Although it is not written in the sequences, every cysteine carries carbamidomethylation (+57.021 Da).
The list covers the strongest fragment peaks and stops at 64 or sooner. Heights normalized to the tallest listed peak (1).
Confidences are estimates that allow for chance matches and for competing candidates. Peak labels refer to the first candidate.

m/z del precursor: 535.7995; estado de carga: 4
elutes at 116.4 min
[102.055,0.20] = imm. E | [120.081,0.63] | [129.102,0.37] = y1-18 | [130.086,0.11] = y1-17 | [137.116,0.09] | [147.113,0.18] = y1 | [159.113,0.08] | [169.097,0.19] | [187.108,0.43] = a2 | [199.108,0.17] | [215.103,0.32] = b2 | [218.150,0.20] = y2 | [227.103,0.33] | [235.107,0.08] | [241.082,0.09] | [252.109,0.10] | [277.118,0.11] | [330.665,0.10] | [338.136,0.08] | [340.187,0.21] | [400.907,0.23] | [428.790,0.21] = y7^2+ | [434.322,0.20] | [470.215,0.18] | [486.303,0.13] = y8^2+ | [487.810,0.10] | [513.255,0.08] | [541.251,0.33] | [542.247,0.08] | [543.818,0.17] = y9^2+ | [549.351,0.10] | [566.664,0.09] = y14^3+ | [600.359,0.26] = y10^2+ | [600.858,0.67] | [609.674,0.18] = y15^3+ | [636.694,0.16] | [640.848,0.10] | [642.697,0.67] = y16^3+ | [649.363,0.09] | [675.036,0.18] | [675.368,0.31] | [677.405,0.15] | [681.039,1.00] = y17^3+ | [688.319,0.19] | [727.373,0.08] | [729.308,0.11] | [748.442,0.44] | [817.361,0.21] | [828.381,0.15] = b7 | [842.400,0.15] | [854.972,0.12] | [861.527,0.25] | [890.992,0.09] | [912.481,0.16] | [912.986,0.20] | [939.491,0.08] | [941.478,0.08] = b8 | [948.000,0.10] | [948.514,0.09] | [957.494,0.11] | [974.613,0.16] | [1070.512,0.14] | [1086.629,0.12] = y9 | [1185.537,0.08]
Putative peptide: VDVERDNLLDDLQRLKAK
P(correct): 0.99
Mods: none
Error: +1.9 ppm
Share of listed intensity explained: 38%
Backbone bonds with an ion: 11 of 17
Source protein: Desmin (DES, P17661)
Location: 176-193
Organism: Homo sapiens

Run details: The sample was taken from Homo sapiens. Experimental condition: material: prostate tissue, FFPE radical prostatectomy; extract: whole cell protein extract, FASP digest; method: super-SILAC spike-in, SAX fractionation, Q Exactive. Proteins were proteolysed with trypsin. Fragmentation method: HCD.